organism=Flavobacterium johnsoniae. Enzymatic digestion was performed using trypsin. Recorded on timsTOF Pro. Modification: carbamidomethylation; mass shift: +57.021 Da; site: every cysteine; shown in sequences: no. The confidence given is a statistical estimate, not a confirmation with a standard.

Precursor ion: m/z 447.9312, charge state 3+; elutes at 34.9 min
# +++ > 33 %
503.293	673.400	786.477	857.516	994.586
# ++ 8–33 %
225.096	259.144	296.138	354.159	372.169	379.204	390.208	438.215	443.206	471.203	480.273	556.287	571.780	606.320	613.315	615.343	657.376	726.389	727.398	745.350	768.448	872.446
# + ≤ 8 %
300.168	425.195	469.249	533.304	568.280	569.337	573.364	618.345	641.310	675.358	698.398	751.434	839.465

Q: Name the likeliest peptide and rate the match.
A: IFSHALGLINTR
Probability correct: 90%

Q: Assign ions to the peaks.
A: 225.096 is int SH, 259.144 is y2-NH3, 390.208 is y3, 503.293 is y4, 556.287 is b5, 606.320 is y11-NH3++, 673.400 is y6, 698.398 is a7, 726.389 is b7, 786.477 is y7, 839.465 is b8, 857.516 is y8, 994.586 is y9

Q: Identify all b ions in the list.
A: b5, b7 and b8.

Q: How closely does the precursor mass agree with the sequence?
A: Calculation gives m/z 447.9261, hence an error of +11.4 ppm.

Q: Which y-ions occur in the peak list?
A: y3, y4, y6, y7, y8 and y9.

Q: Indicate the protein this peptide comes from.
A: GTP cyclohydrolase 1 type 2 homolog (SAMN05444388_103217, A0A1M5KUQ2), residues 112 to 123.